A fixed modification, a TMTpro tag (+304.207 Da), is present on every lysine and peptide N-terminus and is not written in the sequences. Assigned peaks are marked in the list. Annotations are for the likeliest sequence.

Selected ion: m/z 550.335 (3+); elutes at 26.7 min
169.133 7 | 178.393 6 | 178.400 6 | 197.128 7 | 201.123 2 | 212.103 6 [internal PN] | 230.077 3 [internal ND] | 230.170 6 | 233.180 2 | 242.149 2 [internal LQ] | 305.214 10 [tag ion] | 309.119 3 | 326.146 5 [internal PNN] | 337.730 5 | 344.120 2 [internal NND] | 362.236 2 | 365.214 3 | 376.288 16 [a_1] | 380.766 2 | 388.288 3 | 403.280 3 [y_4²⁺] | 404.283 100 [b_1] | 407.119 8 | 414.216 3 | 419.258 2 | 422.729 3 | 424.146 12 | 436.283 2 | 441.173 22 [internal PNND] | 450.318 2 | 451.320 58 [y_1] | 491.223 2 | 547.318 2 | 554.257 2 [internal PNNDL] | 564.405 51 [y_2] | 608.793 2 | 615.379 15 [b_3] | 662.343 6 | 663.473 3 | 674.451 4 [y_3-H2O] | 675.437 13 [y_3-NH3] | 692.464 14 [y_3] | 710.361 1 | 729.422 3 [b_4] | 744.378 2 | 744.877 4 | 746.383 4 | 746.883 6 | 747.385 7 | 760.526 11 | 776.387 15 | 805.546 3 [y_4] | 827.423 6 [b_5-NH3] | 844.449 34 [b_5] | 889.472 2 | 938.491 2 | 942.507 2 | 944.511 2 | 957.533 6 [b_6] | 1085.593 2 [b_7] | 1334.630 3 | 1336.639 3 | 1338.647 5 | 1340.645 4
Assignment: VPNNDLQLK
ID confidence: 99%
Runners-up: none in contention
Modified residues: only the fixed ones; Molecular formula: C61[13C]14H127N15[15N]4O21; Calculated monoisotopic mass: 1647.9805 Da; Share of listed intensity explained: 68%; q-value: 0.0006; Protein match: Ribosome-recycling factor, mitochondrial (RRF1, P38771); Residues: 137-145; Taxon: Saccharomyces cerevisiae; Precursor neutral mass: 1647.983 Da

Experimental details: The specimen is from Saccharomyces cerevisiae. Enzyme: trypsin. Fragmented using HCD.